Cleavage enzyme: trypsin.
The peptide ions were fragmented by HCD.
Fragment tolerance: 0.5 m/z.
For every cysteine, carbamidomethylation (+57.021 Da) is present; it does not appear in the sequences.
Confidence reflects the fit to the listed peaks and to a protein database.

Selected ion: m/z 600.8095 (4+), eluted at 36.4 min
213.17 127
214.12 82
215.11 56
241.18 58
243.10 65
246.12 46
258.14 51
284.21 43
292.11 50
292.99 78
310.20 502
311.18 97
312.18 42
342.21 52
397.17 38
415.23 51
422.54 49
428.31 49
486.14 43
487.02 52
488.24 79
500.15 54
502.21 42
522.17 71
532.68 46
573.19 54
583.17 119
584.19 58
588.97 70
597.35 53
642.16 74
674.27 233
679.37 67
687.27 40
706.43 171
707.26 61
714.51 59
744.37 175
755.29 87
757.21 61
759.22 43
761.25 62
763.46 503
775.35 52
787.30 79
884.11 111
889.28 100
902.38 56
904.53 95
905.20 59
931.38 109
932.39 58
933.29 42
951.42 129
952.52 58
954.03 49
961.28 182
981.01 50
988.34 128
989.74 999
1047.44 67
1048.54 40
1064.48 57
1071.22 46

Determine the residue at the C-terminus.
K, lysine.

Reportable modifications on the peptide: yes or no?
Modifications to report: none.

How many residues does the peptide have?
21 residues in total.

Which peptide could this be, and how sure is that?
LGITRPAYTAYELGSREPDYK
Posterior probability: 0.98

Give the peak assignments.
310.20 (y2), 213.17 (y3^2+), 522.17 (y4), 951.42 (y8), 1064.48 (y9), 597.35 (y10^2+), 714.51 (y12^2+), 706.43 (y18^3+), 744.37 (y19^3+), 763.46 (y20^3+), 284.21 (b3), 988.34 (b18^2+), 292.11 (y2-H2O), 931.38 (b17-H2O^2+ or b17-NH3^2+), 952.52 (y8 isotope)

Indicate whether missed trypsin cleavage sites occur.
No cut occurred after R16, so the count is 1.

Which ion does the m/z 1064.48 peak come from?
That's y9 at m/z 1064.48, in other words the last 9 residues (LGSREPDYK), charge 1+.

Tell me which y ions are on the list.
y2, y3, y4, y8, y9, y10, y12, y18, y19 and y20.

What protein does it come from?
Uncharacterized HTH-type transcriptional regulator YqaE (yqaE, P45902), residues 24 to 44.